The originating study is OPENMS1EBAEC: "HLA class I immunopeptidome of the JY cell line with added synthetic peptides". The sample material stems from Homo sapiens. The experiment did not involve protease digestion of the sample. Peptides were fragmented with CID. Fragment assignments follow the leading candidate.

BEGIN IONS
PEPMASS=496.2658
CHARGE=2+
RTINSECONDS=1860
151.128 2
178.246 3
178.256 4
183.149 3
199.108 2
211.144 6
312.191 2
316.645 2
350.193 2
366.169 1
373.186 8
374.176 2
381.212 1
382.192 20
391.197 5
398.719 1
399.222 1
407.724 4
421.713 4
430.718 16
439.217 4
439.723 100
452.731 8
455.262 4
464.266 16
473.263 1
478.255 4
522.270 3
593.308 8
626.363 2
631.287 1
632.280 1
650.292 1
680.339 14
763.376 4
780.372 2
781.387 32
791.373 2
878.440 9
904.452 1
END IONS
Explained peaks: 439.72 [y8^2] | 781.39 [y7] | 382.19 [y7-H2O^2] | 464.27 [prec-CH4SO^2] | 430.72 [b8^2] | 680.34 [y6] | 878.44 [y8] | 593.31 [y5] | 211.14 [b2] | 391.20 [y7^2] | 421.71 [b8-H2O^2] | 407.72 [y8-CH4SO^2] | 763.38 [y7-H2O] | 183.15 [a2] | 522.27 [y4] | 312.19 [b3] | 626.36 [b6] | 199.11 [int(PT)] | 399.22 [b4] | 381.21 [b4-H2O] | 366.17 [y3]
Leading candidate: IPTSARSM(+15.99)L, probability 99%
PTMs: oxidation on M8
Elemental formula: C41H74N12O14S
Theoretical neutral mass: 990.5168 Da
Precursor mass error: +0.2 ppm
Matched intensity: 82%
Bond coverage: 7 of 8
Source protein: Transcriptional repressor p66-beta (GATAD2B, Q8WXI9)
Protein positions: 522-530
Species: Homo sapiens
Neutral mass: 990.517 Da